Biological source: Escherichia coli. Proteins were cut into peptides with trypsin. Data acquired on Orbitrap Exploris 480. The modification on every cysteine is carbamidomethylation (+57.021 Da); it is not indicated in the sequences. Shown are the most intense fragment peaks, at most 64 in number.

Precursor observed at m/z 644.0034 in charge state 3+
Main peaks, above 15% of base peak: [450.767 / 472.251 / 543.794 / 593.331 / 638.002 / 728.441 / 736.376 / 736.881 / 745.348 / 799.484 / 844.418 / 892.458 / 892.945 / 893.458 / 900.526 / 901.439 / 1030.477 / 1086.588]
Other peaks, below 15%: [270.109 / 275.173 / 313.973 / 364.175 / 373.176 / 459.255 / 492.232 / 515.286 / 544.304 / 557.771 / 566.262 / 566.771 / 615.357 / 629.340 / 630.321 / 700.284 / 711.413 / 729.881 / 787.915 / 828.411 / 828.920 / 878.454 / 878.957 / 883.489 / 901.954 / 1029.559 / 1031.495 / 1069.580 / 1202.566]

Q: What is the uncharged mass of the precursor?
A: The value is 1928.988 Da, the product of (m/z − 1.00728) and 3.

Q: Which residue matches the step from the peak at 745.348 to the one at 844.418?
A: Subtraction gives 99.070, which matches the residue mass of valine (V) (99.068).

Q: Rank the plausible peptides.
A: SRLDGTDVGETALRPSQK
How sure: 99%

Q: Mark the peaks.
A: 275.173 [y2]; 364.175 [b7-H2O++]; 373.176 [b7++]; 450.767 [y8++]; 459.255 [y4]; 472.251 [b4]; 515.286 [y9++]; 543.794 [y10++]; 566.262 [b11++]; 593.331 [y11++]; 615.357 [y5]; 630.321 [b6]; 638.002 [p-H2O+++]; 711.413 [y6-NH3]; 728.441 [y6]; 729.881 [y14++]; 736.376 [b14++]; 736.881 [b14++ isotope]; 745.348 [b7]; 799.484 [y7]; 828.411 [b16++]; 844.418 [b8]; 883.489 [y8-NH3]; 892.458 [b17++]; 900.526 [y8]; 901.439 [b9]; 1029.559 [y9]; 1030.477 [b10]; 1069.580 [y10-NH3]; 1086.588 [y10]; 1202.566 [b12]

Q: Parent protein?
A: Mechanosensitive channel MscK (mscK, P77338), residues 184 to 201.